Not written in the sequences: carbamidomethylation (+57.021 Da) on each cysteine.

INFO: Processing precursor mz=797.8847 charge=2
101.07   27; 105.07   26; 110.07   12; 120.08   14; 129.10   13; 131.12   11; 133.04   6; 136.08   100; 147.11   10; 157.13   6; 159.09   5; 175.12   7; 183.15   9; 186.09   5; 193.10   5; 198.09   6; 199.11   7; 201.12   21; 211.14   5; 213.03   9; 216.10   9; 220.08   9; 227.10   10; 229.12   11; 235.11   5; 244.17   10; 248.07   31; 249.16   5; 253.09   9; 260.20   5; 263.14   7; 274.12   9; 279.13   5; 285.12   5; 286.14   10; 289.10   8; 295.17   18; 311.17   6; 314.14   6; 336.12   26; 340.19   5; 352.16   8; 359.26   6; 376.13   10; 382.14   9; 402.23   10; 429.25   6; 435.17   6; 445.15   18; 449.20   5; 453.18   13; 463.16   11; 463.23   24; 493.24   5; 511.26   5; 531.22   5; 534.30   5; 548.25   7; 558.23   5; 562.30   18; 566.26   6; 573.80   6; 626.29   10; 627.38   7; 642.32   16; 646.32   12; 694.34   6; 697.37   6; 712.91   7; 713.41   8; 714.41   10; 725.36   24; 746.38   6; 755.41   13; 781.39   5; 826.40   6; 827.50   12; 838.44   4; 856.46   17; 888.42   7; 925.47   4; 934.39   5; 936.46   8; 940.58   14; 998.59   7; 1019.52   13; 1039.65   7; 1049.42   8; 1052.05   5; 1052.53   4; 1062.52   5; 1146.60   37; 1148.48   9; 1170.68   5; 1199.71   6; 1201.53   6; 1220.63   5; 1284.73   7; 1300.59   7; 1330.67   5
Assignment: SCQSIYPLHDVYI (confidence 0.99)
Calculated mass: 1593.7497 Da
Intensity explained: 38%
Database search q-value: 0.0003
Precursor neutral mass: 1593.755 Da
Cleavage: one end was not made by the enzyme
Interpreted peaks: {"immonium Q": 101.07, "immonium H": 110.07, "immonium C(cam)": 133.04, "immonium Y": 136.08, "a2": 220.08, "b2": 248.07, "y2": 295.17, "int. HDV": 352.16, "b3": 376.13, "a4": 435.17, "b4-18": 445.15, "b4": 463.16, "int. PLHD": 463.23, "int. YPLH": 511.26, "b5-18": 558.23, "int. PLHDV": 562.30, "y5": 646.32, "int. PLHDVY": 725.36, "y7-18": 838.44, "y7": 856.46, "y8": 1019.52, "b10": 1201.53, "b11": 1300.59, "y11-17": 1330.67}

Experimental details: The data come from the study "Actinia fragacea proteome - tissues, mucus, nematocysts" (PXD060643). The analysed material came from Actinia fragacea. Sample conditions: extract: SDT buffer protein extract, trypsin digest. Proteolysis: trypsin. How were the spectra acquired? On Q Exactive HF, using HCD.